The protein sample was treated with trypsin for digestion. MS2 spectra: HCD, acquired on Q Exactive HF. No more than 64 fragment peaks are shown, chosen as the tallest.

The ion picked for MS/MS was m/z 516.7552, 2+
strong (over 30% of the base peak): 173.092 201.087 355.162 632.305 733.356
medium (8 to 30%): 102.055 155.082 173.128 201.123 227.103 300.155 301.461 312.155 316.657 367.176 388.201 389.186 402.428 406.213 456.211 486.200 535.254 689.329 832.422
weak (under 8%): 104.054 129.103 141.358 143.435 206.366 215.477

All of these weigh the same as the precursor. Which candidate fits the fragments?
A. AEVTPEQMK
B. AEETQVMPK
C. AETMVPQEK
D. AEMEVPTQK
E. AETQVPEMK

A. A count of matched b and y ions gives 9 for A, 2 for B, 2 for C, 2 for D and 2 for E.

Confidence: 99%
Ion assignments:
ion	m/z
Imm-E	102.055
Imm-M	104.054
y1-H2O	129.103
a2	173.092
int(VT-CO)	173.128
b2	201.087
int(VT)	201.123
int(PE)	227.103
b3	300.155
y5++	316.657
int(PEQ)	355.162
y6++	367.176
y3-H2O	388.201
y3-NH3	389.186
y3	406.213
int(TPEQ)	456.211
int(PEQM)	486.200
y4	535.254
y5	632.305
y6	733.356
y7	832.422